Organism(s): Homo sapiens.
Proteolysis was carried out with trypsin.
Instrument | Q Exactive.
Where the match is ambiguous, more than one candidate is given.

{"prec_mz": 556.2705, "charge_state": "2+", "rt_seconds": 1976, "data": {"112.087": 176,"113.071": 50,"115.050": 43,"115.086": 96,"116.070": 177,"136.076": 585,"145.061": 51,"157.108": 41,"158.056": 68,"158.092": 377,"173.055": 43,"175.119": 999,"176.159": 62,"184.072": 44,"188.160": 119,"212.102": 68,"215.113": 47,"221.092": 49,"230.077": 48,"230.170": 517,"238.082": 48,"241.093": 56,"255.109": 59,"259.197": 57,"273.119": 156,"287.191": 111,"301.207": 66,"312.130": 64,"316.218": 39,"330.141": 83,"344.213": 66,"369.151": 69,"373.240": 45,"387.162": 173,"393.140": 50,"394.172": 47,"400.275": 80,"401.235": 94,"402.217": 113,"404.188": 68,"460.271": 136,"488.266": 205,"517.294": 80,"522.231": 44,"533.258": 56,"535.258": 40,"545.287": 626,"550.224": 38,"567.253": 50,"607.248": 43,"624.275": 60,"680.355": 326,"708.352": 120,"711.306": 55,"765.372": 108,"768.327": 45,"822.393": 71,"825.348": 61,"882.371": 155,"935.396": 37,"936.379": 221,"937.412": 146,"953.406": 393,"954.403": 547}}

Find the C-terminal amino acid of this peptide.
Arginine, symbol R.

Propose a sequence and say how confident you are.
(+229.16)-GGGSGYGGDR (secure, 99%)

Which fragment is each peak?
  112.087 imm R-NH3
  115.050 GG internal
  136.076 imm Y
  145.061 GS internal
  157.108 y1-H2O
  158.092 y1-NH3
  173.055 GD internal
  175.119 y1
  221.092 GY internal
  230.077 GGD internal
  230.170 tag ion
  259.197 a1
  273.119 y2-NH3
  287.191 b1
  316.218 a2
  330.141 y3-NH3
  344.213 b2
  373.240 a3
  387.162 y4-NH3
  393.140 YGGD internal
  401.235 b3
  404.188 y4
  460.271 a4
  488.266 b4
  517.294 a5
  545.287 b5
  550.224 y5-NH3
  567.253 y5
  607.248 y6-NH3
  624.275 y6
  680.355 a6
  708.352 b6
  711.306 y7
  765.372 b7
  768.327 y8
  822.393 b8
  825.348 y9
  937.412 b9

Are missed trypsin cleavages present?
No site was missed.

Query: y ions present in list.
y1, y4, y5, y6, y7, y8 and y9.

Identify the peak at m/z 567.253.
For m/z 567.253, the assignment is y5: the last 5 residues (YGGDR), charge 1+.